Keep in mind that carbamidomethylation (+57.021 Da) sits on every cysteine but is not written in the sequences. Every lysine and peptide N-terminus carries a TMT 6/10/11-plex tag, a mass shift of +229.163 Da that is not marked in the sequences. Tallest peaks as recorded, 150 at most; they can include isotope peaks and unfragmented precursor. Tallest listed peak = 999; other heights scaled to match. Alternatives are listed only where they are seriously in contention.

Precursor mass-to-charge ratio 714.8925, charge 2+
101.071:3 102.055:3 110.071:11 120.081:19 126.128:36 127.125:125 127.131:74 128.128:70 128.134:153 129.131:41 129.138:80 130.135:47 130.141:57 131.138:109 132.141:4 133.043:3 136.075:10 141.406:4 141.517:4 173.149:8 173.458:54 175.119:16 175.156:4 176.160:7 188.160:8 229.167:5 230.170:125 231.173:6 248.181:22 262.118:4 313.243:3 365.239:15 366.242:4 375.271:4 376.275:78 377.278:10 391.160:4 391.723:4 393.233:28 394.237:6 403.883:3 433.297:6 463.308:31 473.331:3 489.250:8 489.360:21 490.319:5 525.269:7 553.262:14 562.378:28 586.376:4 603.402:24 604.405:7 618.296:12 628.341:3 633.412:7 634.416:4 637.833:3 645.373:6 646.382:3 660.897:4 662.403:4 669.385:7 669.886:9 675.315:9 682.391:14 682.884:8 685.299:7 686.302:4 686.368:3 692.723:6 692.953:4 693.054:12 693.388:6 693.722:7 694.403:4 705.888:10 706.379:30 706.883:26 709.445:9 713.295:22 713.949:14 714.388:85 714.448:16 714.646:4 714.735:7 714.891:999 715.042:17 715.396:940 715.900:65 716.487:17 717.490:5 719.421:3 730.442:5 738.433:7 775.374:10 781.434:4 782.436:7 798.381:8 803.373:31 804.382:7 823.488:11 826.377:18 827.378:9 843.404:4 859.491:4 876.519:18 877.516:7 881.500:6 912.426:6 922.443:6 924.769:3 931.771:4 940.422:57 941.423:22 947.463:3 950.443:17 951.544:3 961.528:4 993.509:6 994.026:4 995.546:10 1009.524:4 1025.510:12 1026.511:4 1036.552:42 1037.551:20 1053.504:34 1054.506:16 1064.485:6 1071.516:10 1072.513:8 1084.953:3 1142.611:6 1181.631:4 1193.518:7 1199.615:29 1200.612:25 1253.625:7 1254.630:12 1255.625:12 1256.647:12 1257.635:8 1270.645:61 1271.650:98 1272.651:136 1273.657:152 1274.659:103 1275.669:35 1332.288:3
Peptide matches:
1) YCCLNIK [fairly confident, 95%]
PTMs: only the fixed ones
Formula: C57[13C]8H107N13[15N]2O16S2
Precursor mass error: +2.4 ppm
Explained intensity: 70%
Bond coverage: 5 of 6
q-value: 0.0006
Protein: Beta-defensin 127 (DEFB127, Q9H1M4)
Species: Homo sapiens
Stretches of unproven order: C3-L4
Ions assigned: 126.128 (reporter); 127.125 (reporter); 127.131 (reporter); 128.128 (reporter); 128.134 (reporter); 129.131 (reporter); 129.138 (reporter); 130.135 (reporter); 130.141 (reporter); 131.138 (reporter); 132.141 (reporter iso1); 133.043 (Imm-C(cam)); 136.075 (Imm-Y); 230.170 (cleaved tag); 231.173 (cleaved tag iso1); 365.239 (a1); 366.242 (a1 iso1); 376.275 (y1); 377.278 (y1 iso1); 393.233 (b1); 394.237 (b1 iso1); 489.360 (y2); 525.269 (a2); 553.262 (b2); 586.376 (y3-NH3); 603.402 (y3); 604.405 (y3 iso1); 685.299 (a3); 686.302 (a3 iso1); 705.888 (prec-H2O++); 706.379 (prec-NH3++); 706.883 (prec-NH3++ iso1); 714.891 (prec++); 715.396 (prec++ iso1); 715.900 (prec++ iso2); 798.381 (a4); 826.377 (b4); 827.378 (b4 iso1); 859.491 (y5-NH3); 876.519 (y5); 877.516 (y5 iso1); 912.426 (a5); 940.422 (b5); 941.423 (b5 iso1); 1025.510 (a6); 1026.511 (a6 iso1); 1036.552 (y6); 1037.551 (y6 iso1); 1053.504 (b6); 1054.506 (b6 iso1)
Probable co-eluting peptide: GSDEGQFNEQNFVSK (3+), giving 463.308 (y2); 489.250 (b3); 562.378 (y3); 618.296 (b4); 675.315 (b5); 709.445 (y4); 803.373 (b6); 823.488 (y5); 950.443 (b7); 951.544 (y6); 1064.485 (b8); 1193.518 (b9)

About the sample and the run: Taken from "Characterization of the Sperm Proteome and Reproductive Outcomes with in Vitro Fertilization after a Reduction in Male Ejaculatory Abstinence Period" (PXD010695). The sample originates from Homo sapiens. The study asks why semen from a short ejaculatory abstinence gives better sperm quality and IVF outcomes. Normal men gave a semen sample after 3–7 days of abstinence and a second one after 1–3 hours, and sperm proteomes and protein lysine modifications were compared between the two abstinence periods. The digest was prepared with trypsin. Fragmentation was carried out by HCD, with Orbitrap Fusion as the instrument.